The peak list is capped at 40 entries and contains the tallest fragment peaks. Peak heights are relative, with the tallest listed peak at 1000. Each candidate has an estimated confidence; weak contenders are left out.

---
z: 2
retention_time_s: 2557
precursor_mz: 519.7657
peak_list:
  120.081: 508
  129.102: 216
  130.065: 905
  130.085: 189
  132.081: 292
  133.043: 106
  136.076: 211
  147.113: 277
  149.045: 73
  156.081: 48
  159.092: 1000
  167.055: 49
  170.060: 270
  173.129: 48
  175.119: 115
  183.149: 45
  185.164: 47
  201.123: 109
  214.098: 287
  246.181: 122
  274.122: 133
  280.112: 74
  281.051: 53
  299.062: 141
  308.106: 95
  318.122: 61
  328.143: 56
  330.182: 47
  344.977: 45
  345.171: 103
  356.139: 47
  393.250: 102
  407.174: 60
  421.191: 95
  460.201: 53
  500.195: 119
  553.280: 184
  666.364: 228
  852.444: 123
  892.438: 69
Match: WWIC[+57.0215]FVK (prob. 0.99)
Formula: C53H71N11O9S; Calculated mass: 1037.5157 Da; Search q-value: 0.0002; Precursor neutral mass: 1037.517 Da; Residues the ladder does not order: none
Ion assignments: {"120.08": "imm F", "129.10": "y1-H2O", "130.09": "y1-NH3", "133.04": "imm C(cam)", "147.11": "y1", "159.09": "imm W", "246.18": "y2", "274.12": "int IC[+57.0215]", "280.11": "int C[+57.0215]F-CO", "308.11": "int C[+57.0215]F", "345.17": "a2", "393.25": "y3", "407.17": "int C[+57.0215]FV", "421.19": "int IC[+57.0215]F", "460.20": "int WIC[+57.0215]", "553.28": "y4", "666.36": "y5", "852.44": "y6"}

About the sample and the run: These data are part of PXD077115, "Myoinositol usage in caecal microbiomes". Sample: Gallus gallus. Recorded for this sample: material: enrichment culture cell pellet from caecal digesta; treatment: 13C-labelled myo-inositol, 1 mM; dose: 1 mM; time: 8 hour incubation; medium: anaerobic minimal medium, 39 °C. Proteolysis was carried out with trypsin. Measured on Q Exactive HF (HCD).